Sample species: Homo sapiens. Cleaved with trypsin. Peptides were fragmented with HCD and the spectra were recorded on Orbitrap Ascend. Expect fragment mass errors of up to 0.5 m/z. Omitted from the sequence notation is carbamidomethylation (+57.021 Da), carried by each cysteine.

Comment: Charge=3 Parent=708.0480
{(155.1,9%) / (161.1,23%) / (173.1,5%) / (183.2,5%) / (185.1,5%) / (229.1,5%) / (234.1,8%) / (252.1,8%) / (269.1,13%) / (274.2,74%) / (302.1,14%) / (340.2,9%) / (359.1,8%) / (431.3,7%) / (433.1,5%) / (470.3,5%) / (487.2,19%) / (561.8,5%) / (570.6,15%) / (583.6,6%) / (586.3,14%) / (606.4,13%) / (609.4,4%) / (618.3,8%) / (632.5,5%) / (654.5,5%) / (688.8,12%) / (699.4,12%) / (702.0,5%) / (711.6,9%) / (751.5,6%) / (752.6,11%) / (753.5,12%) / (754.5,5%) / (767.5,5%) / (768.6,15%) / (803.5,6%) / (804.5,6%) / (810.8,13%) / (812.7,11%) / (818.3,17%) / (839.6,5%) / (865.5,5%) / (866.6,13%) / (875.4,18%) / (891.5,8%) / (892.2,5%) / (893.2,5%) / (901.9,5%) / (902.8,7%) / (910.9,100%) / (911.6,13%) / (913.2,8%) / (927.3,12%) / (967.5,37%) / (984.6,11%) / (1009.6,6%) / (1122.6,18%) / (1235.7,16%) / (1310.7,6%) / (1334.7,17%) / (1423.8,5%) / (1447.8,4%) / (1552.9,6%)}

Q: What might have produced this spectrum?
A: MLQEDELR[Label:13C(6)15N(4)]DAVLLVFANK[Label:13C(6)15N(2)]
Confidence in the match: 0.99

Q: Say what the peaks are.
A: 487.2 = y4 | 875.4 = y15 2+ | 818.3 = b14 2+ | 570.6 = b9 2+ | 586.3 = y5 | 269.1 = y2 | 810.8 = y14 2+ | 606.4 = b10 2+ | 866.6 = y15-H2O 2+ | 911.6 = y8 | 927.3 = b16 2+ | 699.4 = y6 | 753.5 = y13 2+ | 688.8 = y12 2+ | 812.7 = y7 | 984.6 = b17 2+ | 340.2 = y3 | 155.1 = y1 | 252.1 = y2-NH3 | 1310.7 = b11 | 702.0 = precursor-H2O 3+ | 892.2 = b15 2+ | 632.5 = y11 2+ | 1423.8 = b12 | 561.8 = b9-H2O 2+ | 470.3 = y4-NH3

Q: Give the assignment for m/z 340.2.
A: m/z 340.2, ion y3, the last 3 residues (ANK), charge 1+.

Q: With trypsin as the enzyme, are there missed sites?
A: No site was missed.

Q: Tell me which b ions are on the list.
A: b9, b10, b11, b12, b14, b15, b16 and b17.

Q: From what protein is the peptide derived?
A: ADP-ribosylation factor 5 (ARF5, P84085), residues 110 to 127.